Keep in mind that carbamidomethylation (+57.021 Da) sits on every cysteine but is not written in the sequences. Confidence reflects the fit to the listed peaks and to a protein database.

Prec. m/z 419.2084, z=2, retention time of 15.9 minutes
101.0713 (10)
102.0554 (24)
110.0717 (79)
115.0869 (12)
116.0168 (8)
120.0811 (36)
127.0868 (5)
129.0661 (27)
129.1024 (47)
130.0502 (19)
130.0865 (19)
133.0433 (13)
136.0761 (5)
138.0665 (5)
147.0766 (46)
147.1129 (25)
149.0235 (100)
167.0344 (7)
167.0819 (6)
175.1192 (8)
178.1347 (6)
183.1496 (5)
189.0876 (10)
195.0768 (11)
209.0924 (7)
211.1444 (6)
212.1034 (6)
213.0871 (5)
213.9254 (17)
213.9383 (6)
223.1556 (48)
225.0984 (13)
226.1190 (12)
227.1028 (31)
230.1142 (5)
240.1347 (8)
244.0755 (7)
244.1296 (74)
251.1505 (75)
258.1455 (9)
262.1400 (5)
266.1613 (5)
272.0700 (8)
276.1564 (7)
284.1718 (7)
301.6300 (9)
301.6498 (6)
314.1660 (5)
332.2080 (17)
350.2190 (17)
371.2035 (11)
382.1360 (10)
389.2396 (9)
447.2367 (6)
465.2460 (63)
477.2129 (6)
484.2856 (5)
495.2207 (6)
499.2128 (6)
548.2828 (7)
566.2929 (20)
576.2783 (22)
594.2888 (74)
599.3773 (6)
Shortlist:
#1 HLVDEPQ	high
Modified residues: none | Calculated monoisotopic mass: 836.4028 Da | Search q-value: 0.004 | From protein: Albumin (ALB, P02769) | Precursor neutral mass: 836.402 Da | Termini: one end was not made by the enzyme
Assigned peaks: y1 147.0766, y2 244.1296, b2 251.1505, b3 350.2190, b4 465.2460, b5 594.2888, y1-H2O 129.0661, y1-NH3 130.0502, y2-H2O 226.1190, y2-NH3 227.1028, b3-H2O 332.2080, b4-H2O 447.2367, b5-H2O 576.2783, a2 223.1556, a5 566.2929, Imm-Q 101.0713, Imm-E 102.0554, Imm-H 110.0717

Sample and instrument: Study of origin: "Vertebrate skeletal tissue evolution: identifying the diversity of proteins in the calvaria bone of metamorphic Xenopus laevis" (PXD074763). The sample originates from Xenopus laevis. Experimental condition: material: calvaria bone (frontoparietal); time: stage NF60 (metamorphic tadpole). Digest: trypsin. MS instrument: Q Exactive HF-X | fragmentation: HCD.